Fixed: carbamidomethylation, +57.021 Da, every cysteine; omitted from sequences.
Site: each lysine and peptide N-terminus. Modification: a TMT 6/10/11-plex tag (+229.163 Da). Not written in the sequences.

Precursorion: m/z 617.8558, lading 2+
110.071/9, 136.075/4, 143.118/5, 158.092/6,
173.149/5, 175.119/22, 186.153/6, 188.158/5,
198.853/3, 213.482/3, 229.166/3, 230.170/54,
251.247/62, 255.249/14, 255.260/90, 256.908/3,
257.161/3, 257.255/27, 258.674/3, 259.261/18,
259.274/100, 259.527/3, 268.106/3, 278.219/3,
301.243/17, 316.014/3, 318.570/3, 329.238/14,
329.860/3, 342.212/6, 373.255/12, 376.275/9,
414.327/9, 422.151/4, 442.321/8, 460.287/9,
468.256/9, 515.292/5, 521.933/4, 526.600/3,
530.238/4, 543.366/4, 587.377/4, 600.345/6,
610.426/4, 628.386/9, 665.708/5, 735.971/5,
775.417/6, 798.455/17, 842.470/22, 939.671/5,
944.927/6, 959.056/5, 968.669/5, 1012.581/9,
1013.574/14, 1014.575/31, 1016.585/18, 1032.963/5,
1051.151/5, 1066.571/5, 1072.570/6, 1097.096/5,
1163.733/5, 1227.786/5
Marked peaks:
175.12  y1 +R
373.26  y3 +VV
460.29  y4 +S
329.24  b1 +V
442.32  b2 +I
628.39  b4 +EG
775.42  b5 +M(ox)
158.09  y1-NH3
257.16  y2-NH3
600.35  y6-CH4SO
842.47  y8-CH4SO
798.46  b6-CH4SO
301.24  a1
414.33  a2
543.37  a3
230.17  whole tag
Peptide call: VIEGM(ox)SVVR - 0.99
PTMs: oxidation on M5
Formula: C50[13C]4H96N13[15N]O16S
Calculated mass: 1233.6954 Da
Backbone bonds with an ion: 6 of 8
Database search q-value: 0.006
From protein: Peptidyl-prolyl cis-trans isomerase (MGAL_10B022338, A0A8B6C6Z2)
Residues: 160-168
Order not fixed by the main ion series: E3-G4

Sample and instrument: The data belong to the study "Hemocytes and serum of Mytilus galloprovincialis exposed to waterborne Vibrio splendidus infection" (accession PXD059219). The specimen is from Mytilus galloprovincialis. Proteolytic enzyme: trypsin. The data come from LTQ Orbitrap Elite.